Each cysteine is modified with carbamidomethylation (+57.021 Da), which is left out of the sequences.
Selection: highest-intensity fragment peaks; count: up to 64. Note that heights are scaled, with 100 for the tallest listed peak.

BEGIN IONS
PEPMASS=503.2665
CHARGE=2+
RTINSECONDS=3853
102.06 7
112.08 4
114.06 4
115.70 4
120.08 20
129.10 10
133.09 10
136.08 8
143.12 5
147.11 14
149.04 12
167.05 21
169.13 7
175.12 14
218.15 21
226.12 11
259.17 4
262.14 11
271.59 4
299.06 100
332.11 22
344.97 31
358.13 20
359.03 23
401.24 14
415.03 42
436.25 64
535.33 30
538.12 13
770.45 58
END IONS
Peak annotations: immonium E = 102.06, b1 = 114.06, immonium F = 120.08, y1-H2O = 129.10, y1 = 147.11, y2 = 218.15, b3 = 358.13, y4 = 436.25, y5 = 535.33
Top hit: [+42.0106]-AEDLVAFAK
ID confidence: 0.99
Mods: acetylation on the N-terminus | Chemical formula: C46H72N10O15 | Monoisotopic mass: 1004.5179 Da | Mass error: +0.6 ppm | Matched intensity: 31% | Backbone bonds with an ion: 6 of 8 | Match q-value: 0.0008 | From protein: Uncharacterized protein (CHLRE_17g696350v5, A8IQZ0) | Residues: 2-10 | Organism: Chlamydomonas reinhardtii | Residues the ladder does not order: E2-D3, A6-F7

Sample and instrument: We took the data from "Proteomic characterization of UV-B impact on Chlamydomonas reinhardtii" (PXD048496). Organism: Chlamydomonas reinhardtii. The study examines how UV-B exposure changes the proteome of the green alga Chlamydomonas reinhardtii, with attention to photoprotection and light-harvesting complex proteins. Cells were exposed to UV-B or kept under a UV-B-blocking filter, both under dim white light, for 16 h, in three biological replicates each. Sample details: material: cells, membrane-enriched pellet; treatment: UV-B; time: 16 h; medium: High Salt Medium. Peptides were generated by digestion with trypsin. Instrument of acquisition: Q Exactive HF.